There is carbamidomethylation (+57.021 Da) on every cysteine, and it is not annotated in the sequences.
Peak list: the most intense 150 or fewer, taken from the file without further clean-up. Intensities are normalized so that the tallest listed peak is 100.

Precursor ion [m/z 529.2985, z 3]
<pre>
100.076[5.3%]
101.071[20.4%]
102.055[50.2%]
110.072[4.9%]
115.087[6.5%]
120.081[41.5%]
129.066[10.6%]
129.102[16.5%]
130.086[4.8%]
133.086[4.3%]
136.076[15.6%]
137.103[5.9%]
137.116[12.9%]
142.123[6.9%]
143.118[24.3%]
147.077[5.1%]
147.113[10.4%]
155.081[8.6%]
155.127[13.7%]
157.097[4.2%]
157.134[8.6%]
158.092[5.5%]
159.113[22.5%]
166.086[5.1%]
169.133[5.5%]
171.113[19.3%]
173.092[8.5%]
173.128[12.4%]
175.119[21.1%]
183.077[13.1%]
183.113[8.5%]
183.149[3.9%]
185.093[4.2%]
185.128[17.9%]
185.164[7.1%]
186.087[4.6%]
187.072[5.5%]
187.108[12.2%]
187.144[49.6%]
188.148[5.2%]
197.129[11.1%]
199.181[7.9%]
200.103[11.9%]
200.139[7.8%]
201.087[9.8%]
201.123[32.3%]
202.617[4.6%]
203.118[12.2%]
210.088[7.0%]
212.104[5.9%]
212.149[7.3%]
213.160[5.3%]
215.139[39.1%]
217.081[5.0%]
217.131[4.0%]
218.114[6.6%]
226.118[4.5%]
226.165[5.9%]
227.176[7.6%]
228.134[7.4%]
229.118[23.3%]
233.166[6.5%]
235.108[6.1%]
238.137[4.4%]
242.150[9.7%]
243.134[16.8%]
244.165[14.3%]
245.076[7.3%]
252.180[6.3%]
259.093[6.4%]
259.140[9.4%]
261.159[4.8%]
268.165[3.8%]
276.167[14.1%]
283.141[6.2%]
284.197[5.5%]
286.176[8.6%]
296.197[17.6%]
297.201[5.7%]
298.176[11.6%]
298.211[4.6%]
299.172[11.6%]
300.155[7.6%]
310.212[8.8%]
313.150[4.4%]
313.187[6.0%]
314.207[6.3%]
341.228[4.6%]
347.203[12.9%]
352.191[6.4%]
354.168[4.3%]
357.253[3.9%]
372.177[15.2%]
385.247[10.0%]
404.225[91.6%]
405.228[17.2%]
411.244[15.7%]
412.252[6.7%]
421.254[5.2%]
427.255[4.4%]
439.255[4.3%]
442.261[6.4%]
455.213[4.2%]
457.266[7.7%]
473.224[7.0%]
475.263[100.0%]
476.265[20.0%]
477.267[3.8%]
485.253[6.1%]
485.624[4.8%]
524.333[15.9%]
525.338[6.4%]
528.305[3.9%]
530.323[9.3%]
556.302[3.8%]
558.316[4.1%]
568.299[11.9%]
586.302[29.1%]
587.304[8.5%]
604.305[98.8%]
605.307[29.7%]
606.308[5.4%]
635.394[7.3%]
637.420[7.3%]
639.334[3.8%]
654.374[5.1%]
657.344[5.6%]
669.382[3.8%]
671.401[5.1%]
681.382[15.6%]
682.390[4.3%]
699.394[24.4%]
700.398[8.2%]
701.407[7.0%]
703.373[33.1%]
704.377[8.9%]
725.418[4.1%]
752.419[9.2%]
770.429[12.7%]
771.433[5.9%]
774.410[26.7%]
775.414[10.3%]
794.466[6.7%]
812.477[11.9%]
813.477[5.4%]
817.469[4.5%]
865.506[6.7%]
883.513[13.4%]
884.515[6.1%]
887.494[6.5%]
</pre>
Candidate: LTLEELLAVEAGATR
Assignment confidence: very high, 99%
Modified residues: none
Elemental formula: C69H120N18O24
Theoretical neutral mass: 1584.8723 Da
Error: +0.9 ppm
Intensity explained: 62%
Organism: Homo sapiens
Neutral mass: 1584.874 Da
Order not fixed by the main ion series: L1-T2, L3-E4, E5-L6
Matched peaks:
ion	m/z
AG-CO internal	101.071
imm E	102.055
AG internal	129.066
AV-CO internal	143.118
AT-H2O internal	155.081
LA-CO internal	157.134
y1-NH3	158.092
AV internal	171.113
AT internal	173.092
y1	175.119
EA-H2O internal	183.077
LA internal	185.128
a2	187.144
a2 M+1	188.148
b2-H2O	197.129
LL-CO internal	199.181
AGA internal	200.103
EA internal	201.087
VE-CO internal	201.123
y4^2	202.617
b2	215.139
LL internal	227.176
VE internal	229.118
y5^2	238.137
LE internal	243.134
EE internal	259.093
y2-NH3	259.140
y2	276.167
LAV internal	284.197
LLA internal	298.211
AVE internal	300.155
b3-H2O	310.212
y3	347.203
y7^2	352.191
LEE-H2O internal	354.168
LEE internal	372.177
y4	404.225
y4 M+1	405.228
ELLA internal	427.255
b4-H2O	439.255
b4	457.266
TLEE internal	473.224
y5	475.263
y5 M+1	476.265
y5 M+2	477.267
b5-H2O	568.299
y6	604.305
y6 M+1	605.307
y6 M+2	606.308
a6	671.401
b6-H2O	681.382
b6-H2O M+1	682.390
b6	699.394
b6 M+1	700.398
b6 M+2	701.407
y7	703.373
y7 M+1	704.377
y8	774.410
y8 M+1	775.414
b7-H2O	794.466
b7	812.477
b7 M+1	813.477
b8-H2O	865.506
b8	883.513
b8 M+1	884.515
y9	887.494

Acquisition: Taxon: Homo sapiens. Conditions of this sample: material: prostate tissue (FFPE radical prostatectomy); extract: whole cell protein extract, SAX fractionated; method: Super-SILAC spike-in reference, Q Exactive. Proteolysis: trypsin. Fragmentation type: HCD.